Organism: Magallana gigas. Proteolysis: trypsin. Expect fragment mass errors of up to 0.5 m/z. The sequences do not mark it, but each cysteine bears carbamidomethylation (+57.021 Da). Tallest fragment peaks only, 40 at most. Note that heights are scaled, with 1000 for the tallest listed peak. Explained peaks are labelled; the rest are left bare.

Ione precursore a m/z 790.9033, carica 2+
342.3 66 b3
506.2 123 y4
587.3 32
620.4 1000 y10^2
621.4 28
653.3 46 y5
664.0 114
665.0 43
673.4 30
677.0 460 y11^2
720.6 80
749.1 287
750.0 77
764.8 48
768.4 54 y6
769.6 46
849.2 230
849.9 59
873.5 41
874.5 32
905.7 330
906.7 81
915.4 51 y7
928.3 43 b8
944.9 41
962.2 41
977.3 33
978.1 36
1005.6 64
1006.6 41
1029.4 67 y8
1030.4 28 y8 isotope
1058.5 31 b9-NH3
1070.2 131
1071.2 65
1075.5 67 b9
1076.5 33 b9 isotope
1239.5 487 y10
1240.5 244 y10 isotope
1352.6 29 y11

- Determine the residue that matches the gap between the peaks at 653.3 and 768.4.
  The residue mass of aspartate (D) is 115.0, which matches the gap of 115.1.

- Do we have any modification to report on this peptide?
  Nope.

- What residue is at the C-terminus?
  The residue is lysine (K).

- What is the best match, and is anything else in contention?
  DILPLNFDFPFDK, 99%

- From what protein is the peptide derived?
  28S ribosomal protein S9, mitochondrial (A0A8W8JAP3), residues 133 to 145 (shared; other genes: 3).

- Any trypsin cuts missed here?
  Missed cleavages: none.

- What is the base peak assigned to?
  m/z 620.4 is due to y10^2, that is, the last 10 residues (PLNFDFPFDK), charge 2+.